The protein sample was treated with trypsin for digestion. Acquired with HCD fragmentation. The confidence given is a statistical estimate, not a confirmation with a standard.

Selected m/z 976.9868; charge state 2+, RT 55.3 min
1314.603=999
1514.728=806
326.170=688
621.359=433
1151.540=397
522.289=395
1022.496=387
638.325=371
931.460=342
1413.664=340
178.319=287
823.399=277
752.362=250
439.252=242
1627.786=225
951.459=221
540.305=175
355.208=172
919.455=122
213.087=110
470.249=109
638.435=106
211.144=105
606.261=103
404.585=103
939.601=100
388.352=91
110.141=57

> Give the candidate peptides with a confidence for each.
DPIITVYEAQANPADHAK - 99%

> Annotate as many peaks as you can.
355.208 y(3) +HAK, 638.325 y(6) +PAD, 752.362 y(7) +N, 823.399 y(8) +A, 951.459 y(9) +Q, 1022.496 y(10) +A, 1151.540 y(11) +E, 1314.603 y(12) +Y, 1413.664 y(13) +V, 1514.728 y(14) +T, 1627.786 y(15) +I, 919.455 y(17)^2+ +PI, 213.087 b(2) +DP, 326.170 b(3) +I, 439.252 b(4) +I, 540.305 b(5) +T, 931.460 b(8) +VYE, 522.289 b(5)-H2O, 621.359 b(6)-H2O, 211.144 int. PI

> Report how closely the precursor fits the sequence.
The theoretical m/z is 976.9893, which gives an error of -2.5 ppm.